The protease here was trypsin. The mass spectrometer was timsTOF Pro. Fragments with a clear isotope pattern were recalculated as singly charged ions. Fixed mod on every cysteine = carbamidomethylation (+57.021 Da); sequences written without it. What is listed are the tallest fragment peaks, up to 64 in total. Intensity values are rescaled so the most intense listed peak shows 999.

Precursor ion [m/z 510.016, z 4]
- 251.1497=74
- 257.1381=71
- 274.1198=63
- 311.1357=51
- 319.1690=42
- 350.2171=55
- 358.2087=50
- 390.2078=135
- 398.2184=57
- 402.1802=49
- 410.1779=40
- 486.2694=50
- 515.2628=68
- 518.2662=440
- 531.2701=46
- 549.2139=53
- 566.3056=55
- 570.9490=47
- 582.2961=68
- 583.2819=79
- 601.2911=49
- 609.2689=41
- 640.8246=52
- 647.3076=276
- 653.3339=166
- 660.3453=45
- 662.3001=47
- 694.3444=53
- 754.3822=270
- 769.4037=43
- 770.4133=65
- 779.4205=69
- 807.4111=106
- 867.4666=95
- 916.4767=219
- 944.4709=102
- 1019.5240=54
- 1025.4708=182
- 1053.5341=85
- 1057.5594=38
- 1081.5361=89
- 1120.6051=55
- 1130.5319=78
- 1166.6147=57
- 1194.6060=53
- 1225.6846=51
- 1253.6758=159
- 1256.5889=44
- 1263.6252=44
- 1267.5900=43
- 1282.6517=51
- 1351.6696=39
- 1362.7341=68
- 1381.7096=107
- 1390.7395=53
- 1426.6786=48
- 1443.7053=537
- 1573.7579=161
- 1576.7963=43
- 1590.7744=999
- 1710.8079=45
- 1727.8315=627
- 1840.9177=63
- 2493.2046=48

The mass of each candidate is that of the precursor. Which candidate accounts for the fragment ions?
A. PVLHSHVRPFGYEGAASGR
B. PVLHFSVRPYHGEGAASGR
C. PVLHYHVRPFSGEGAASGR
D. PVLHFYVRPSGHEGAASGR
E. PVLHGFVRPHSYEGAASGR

PVLHFYVRPSGHEGAASGR, listed as D. Matched ions (b and y): 9 for A, 10 for B, 9 for C, 13 for D and 9 for E.

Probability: 99%
Ion assignments:
y3	319.1690
y4	390.2078
y6	518.2662
y7	647.3076
y11	1025.4708
y13(2+)	640.8246
y14	1443.7053
y15	1590.7744
y16	1727.8315
y17	1840.9177
b11	1253.6758
b12	1390.7395
b14	1576.7963
y13-17	1263.6252
y14-17	1426.6786
y15-17	1573.7579
y16-17	1710.8079
a11	1225.6846
a12	1362.7341
internal-LH	251.1497
internal-FY	311.1357
internal-VLH	350.2171
internal-LHF	398.2184
internal-FYVR	566.3056